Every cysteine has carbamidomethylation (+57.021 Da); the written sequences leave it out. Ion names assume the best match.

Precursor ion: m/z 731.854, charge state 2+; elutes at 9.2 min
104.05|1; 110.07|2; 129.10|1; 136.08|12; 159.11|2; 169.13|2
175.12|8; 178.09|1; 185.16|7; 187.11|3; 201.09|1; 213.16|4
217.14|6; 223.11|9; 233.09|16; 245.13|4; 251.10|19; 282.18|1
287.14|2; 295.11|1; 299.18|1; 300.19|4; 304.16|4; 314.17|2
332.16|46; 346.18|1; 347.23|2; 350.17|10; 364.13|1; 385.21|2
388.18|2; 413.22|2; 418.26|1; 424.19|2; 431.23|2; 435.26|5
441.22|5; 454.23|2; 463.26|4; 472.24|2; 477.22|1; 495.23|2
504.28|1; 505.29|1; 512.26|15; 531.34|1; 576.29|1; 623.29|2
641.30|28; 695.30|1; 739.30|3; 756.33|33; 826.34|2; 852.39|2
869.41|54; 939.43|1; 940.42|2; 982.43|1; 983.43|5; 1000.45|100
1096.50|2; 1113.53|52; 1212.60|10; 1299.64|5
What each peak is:
mz,ion
1000.45,y8
869.41,y7
1113.53,y9
332.16,b3-H2O
756.33,y6
641.30,y5
251.10,b2
233.09,b2-H2O
512.26,y4
136.08,Imm-Y
1212.60,y10
350.17,b3
223.11,a2
175.12,y1
185.16,internal VI-CO
217.14,internal IM-CO
441.22,y3
1299.64,y11
435.26,a4
983.43,y8-NH3
245.13,internal IM
304.16,y2
213.16,internal VI
300.19,internal SVI
463.26,b4
739.30,y6-NH3
187.11,internal SV
159.11,internal SV-CO
424.19,y3-NH3
110.07,Imm-H
495.23,y4-NH3
623.29,y5-H2O
1096.50,y9-NH3
431.23,internal SVIM
852.39,y7-NH3
287.14,y2-NH3
576.29,b5-H2O
982.43,y8-H2O
282.18,internal SVI-H2O
201.09,internal EA
104.05,Imm-M
Peptide matches: {"YSVIMLDEAHER": 0.99}
Monoisotopic mass: 1461.6922 Da
Explained intensity: 93%
Backbone bonds with an ion: 11 of 11
Order not shown by the fragments: none

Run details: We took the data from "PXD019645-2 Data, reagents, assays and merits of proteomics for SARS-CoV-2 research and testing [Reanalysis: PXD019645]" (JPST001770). The digestion used trypsin. For these measurements the instrument was Orbitrap Fusion Lumos.